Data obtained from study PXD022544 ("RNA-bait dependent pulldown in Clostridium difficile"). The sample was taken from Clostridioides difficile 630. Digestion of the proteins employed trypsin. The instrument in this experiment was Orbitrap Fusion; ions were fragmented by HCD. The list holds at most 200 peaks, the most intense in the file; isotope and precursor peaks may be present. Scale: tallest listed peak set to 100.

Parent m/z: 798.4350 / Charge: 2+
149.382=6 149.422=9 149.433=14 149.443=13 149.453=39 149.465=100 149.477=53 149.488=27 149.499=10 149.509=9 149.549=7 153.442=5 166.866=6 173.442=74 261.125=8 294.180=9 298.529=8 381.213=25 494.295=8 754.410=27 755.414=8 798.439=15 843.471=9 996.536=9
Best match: KAGTELLEPYLSFK
Assignment confidence: strong
Competing matches: none in contention
Mods: none
Theoretical neutral mass: 1594.8607 Da
Mass error: -3.3 ppm
Matched intensity: 20%
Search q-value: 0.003
Source protein: Tetracycline resistance protein Tn5397 (tetM, Q188V1)
Location: 530-543
Residues whose order the peaks leave open: K1-L6, L7-E8, P9-Y10, F13-K14
Fragment assignments: 754.410: y6, 381.213: y3, 798.439: prec^2, 996.536: y8, 294.180: y2, 755.414: y6 isotope, 494.295: y4